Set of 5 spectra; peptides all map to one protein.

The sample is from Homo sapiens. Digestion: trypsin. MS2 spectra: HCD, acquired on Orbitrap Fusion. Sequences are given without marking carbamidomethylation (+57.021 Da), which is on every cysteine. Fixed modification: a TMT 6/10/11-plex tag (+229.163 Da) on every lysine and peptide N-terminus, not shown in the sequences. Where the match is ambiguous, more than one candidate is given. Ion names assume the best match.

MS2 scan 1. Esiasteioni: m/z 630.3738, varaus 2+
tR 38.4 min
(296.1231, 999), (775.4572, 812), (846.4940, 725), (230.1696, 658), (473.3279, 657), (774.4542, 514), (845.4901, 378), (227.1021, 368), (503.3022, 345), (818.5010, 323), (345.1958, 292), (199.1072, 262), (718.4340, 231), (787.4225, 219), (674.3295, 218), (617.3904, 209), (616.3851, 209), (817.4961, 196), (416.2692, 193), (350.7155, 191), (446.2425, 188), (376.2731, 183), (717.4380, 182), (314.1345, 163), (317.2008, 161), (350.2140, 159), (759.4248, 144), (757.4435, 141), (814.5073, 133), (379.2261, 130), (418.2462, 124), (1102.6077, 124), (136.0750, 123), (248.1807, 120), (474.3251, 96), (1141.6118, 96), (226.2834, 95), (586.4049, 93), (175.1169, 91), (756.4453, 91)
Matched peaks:
- y1, 376.27
- y2, 473.33
- y3, 586.40
- y5, 814.51
- b1, 345.20
- b2, 446.24
- b4, 674.33
- b5, 787.42
- y4-NH3^2, 350.72
- a1, 317.20
- a2, 418.25
- a5, 759.42
- tag ion, 230.17
Proposed peptides:
#1 DTPMLPK [high, 95%]

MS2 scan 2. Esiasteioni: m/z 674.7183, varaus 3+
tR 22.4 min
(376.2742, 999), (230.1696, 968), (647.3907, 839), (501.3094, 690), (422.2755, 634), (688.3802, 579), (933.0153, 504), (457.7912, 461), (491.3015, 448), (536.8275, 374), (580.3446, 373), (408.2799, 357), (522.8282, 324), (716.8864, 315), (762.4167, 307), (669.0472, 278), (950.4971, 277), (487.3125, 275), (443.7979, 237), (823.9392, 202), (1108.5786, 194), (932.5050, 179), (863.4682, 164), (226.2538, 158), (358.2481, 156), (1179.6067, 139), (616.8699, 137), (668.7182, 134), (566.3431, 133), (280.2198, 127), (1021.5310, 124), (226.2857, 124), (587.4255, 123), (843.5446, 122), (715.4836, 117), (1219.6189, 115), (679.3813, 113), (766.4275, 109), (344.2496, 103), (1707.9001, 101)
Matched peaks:
- y1, 376.27
- y2, 491.30
- y4, 647.39
- y5, 762.42
- y6, 863.47
- y7, 950.50
- y8, 1021.53
- y10, 1179.61
- b1, 587.43
- b2, 715.48
- b2^2, 358.25
- b3, 843.54
- b3^2, 422.28
- b4^2, 457.79
- b5^2, 501.31
- b6^2, 536.83
- b7^2, 580.34
- b9^2, 688.38
- b10^2, 716.89
- b11^2, 766.43
- b12^2, 823.94
- b9-H2O^2, 679.38
- precursor-H2O^3, 668.72
- precursor-NH3^3, 669.05
- tag ion, 230.17
Proposed peptides:
#1 KQQASASTDGVDK [very high, 99%]

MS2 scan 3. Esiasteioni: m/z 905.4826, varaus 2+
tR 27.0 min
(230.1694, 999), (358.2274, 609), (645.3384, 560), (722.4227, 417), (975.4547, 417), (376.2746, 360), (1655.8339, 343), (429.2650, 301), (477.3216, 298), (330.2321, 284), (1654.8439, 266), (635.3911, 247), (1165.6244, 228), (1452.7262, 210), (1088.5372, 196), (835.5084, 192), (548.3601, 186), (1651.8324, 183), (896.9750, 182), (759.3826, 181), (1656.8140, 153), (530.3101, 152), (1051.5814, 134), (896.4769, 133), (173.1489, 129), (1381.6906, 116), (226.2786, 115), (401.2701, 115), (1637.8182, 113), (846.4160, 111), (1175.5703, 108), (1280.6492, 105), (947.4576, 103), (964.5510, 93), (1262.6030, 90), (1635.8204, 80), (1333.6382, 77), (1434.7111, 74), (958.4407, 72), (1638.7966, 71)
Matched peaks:
- y1, 376.27
- y2, 477.32
- y3, 548.36
- y4, 635.39
- y5, 722.42
- y6, 835.51
- y7, 964.55
- y8, 1051.58
- y9, 1165.62
- y10, 1280.65
- y11, 1381.69
- y12, 1452.73
- b1, 358.23
- b2, 429.27
- b3, 530.31
- b4, 645.34
- b5, 759.38
- b6, 846.42
- b7, 975.45
- b8, 1088.54
- b9, 1175.57
- b10, 1262.60
- b11, 1333.64
- a1, 330.23
- a2, 401.27
- a7, 947.46
- precursor-H2O^2, 896.48
- precursor-NH3^2, 896.98
- tag ion, 230.17
Proposed peptides:
#1 QATDNSEISSATK [very high, 99%]

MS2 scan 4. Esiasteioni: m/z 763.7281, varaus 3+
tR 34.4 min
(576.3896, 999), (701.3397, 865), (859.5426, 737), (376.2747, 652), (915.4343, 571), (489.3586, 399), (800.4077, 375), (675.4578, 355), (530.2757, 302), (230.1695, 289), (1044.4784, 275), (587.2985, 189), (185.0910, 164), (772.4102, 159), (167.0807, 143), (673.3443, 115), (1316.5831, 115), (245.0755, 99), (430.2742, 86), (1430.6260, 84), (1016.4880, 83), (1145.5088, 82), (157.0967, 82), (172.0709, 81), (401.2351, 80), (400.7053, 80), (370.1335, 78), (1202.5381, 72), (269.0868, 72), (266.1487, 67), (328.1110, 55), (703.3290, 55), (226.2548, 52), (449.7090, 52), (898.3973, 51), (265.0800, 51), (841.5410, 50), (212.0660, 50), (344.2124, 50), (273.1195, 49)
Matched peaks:
- y1, 376.27
- y2, 489.36
- y3, 576.39
- y4, 675.46
- y6, 859.54
- y6^2, 430.27
- b2, 344.21
- b3, 401.24
- b4, 530.28
- b5, 587.30
- b6, 701.34
- b7, 800.41
- b8, 915.43
- b9, 1044.48
- b11, 1202.54
- b12, 1316.58
- b13, 1430.63
- a6, 673.34
- a7, 772.41
- a9, 1016.49
- internal PS-CO, 157.10
- internal PS-H2O, 167.08
- internal GN, 172.07
- internal PS, 185.09
- internal DE, 245.08
- internal TGN, 273.12
- tag ion, 230.17
Proposed peptides:
#1 GGGEGNVDETGNNPSVSLK [very high, 99%]

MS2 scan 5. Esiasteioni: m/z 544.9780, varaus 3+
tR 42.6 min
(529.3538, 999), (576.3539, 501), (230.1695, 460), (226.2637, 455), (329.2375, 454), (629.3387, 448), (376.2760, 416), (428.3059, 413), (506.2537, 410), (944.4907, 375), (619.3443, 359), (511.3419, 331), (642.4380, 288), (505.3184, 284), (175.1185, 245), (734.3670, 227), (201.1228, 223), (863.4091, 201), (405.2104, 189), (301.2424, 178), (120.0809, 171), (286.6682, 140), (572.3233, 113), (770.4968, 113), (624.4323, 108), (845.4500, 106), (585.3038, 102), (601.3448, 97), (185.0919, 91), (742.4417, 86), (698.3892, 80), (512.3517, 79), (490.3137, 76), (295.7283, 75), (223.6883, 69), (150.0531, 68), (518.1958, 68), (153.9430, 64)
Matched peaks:
- y1, 376.28
- y2, 505.32
- y3, 576.35
- b1, 329.24
- b3, 572.32
- b4, 629.34
- b7, 944.49
- a1, 301.24
- tag ion, 230.17
Proposed peptides:
#1 VQDGLSDIAEK [very high, 99%]

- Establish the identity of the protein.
  Transcriptional regulator ATRX (ATRX, P46100).